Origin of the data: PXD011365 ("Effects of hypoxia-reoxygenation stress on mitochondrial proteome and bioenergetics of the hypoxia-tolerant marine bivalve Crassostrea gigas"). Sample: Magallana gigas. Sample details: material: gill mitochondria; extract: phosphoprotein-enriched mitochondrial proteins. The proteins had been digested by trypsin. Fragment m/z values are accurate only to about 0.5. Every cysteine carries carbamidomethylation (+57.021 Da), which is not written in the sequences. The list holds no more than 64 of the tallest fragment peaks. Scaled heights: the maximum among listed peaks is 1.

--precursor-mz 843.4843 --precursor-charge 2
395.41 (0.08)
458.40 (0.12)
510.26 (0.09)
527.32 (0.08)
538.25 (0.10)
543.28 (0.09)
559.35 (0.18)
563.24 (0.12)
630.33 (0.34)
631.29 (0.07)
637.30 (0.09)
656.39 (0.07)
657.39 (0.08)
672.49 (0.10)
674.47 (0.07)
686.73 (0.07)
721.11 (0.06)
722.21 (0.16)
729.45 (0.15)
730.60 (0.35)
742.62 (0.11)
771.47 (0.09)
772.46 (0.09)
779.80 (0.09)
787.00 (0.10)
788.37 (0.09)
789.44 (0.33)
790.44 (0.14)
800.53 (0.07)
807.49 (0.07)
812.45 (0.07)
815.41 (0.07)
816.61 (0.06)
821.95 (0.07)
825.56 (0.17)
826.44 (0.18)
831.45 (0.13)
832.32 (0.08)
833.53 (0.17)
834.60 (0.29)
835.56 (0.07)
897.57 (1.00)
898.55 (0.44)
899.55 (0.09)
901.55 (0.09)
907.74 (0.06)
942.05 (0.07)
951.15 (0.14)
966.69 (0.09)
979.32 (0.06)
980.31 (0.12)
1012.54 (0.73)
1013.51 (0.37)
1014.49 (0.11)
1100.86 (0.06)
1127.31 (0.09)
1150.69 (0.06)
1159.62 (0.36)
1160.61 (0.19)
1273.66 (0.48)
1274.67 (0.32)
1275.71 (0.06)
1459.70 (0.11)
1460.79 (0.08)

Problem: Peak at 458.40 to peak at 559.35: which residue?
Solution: The residue mass of threonine (T) is 101.05, which matches the gap of 100.95.

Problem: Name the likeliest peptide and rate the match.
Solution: LISVNFDPQLTAVLR
Probability correct: 99%
Alternatives: n/a

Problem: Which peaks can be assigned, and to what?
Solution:
| m/z | ion |
|---|---|
| 458.40 | y4+ |
| 510.26 | b5-NH3+ |
| 527.32 | b5+ |
| 559.35 | y5+ |
| 637.30 | y11++ |
| 656.39 | b6-H2O+ |
| 657.39 | b6-NH3+ |
| 672.49 | y6+ |
| 674.47 | b6+ |
| 730.60 | y13++ |
| 771.47 | b7-H2O+ |
| 772.46 | b7-NH3+ |
| 787.00 | y14++ |
| 789.44 | b7+ |
| 790.44 | b7+ 13C |
| 800.53 | y7+ |
| 834.60 | parent-H2O++ |
| 897.57 | y8+ |
| 898.55 | y8+ 13C |
| 1012.54 | y9+ |
| 1013.51 | y9+ 13C |
| 1159.62 | y10+ |
| 1160.61 | y10+ 13C |
| 1273.66 | y11+ |
| 1274.67 | y11+ 13C |
| 1459.70 | y13+ |
| 1460.79 | y13+ 13C |